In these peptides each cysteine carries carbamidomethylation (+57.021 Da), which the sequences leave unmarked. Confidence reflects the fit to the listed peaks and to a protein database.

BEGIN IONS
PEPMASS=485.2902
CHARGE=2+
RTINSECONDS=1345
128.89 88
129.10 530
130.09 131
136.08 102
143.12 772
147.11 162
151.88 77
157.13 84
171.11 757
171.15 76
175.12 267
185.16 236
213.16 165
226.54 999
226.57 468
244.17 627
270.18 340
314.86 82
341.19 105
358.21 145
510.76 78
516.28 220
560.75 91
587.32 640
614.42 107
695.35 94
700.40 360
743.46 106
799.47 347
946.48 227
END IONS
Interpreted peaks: 147.11 = y1 +K; 244.17 = y2 +P; 358.21 = y3 +N; 516.28 = y5 +SA; 587.32 = y6 +A; 700.40 = y7 +L; 799.47 = y8 +V; 171.11 = b2 +AV; 270.18 = b3 +V; 129.10 = y1-H2O; 130.09 = y1-NH3; 341.19 = y3-NH3; 143.12 = a2; 185.16 = int(VL-CO); 213.16 = int(VL)
Matches: {"AVVLASANPK": 0.99}
Modified residues: none; Chemical formula: C43H76N12O13; Intensity explained: 65%; Bond coverage: 7 of 9; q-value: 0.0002; Protein match: ClpP/crotonase (FOMPIDRAFT_1131961, S8DX46); Protein positions: 61-70; Observed mass: 968.566 Da

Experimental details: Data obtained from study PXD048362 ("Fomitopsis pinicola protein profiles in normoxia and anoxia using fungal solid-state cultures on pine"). Species sampled: Fomitopsis pinicola. Peptides were generated by digestion with trypsin. Measurements were performed with Orbitrap Exploris 480 as the instrument.